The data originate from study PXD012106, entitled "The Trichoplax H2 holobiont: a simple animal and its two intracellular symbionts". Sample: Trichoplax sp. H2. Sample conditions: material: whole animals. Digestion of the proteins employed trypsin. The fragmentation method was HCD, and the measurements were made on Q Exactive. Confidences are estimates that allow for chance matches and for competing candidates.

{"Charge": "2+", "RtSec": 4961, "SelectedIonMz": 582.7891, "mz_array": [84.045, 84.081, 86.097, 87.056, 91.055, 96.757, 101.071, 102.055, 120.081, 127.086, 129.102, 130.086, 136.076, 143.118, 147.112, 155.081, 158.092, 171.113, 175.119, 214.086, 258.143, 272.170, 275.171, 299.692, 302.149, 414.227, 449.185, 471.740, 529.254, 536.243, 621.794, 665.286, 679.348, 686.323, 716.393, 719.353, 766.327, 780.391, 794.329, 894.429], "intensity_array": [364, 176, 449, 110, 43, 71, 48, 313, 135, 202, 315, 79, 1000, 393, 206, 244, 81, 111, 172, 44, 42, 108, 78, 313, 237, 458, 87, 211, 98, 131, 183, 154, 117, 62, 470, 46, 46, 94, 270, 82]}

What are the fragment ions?
147.112: y1 +K | 275.171: y2 +Q | 716.393: y7 | 155.081: b2 +GP | 302.149: b3 +F | 449.185: b4 +M(+15.99) | 129.102: y1-H2O | 130.086: y1-NH3 | 258.143: y2-NH3 | 127.086: a2 | 84.045: immonium Q-NH3 | 84.081: immonium K-NH3 | 101.071: immonium Q | 120.081: immonium F

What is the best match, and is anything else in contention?
GPFM(+15.99)PSSAVQK
Confidence: very high, 99%
Not ruled out: nothing close

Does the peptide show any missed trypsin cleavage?
No.

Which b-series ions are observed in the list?
b2, b3 and b4.

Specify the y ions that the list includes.
y1, y2 and y7.

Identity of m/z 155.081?
The peak at m/z 155.081 is b2: the first 2 residues (GP), charge 1+.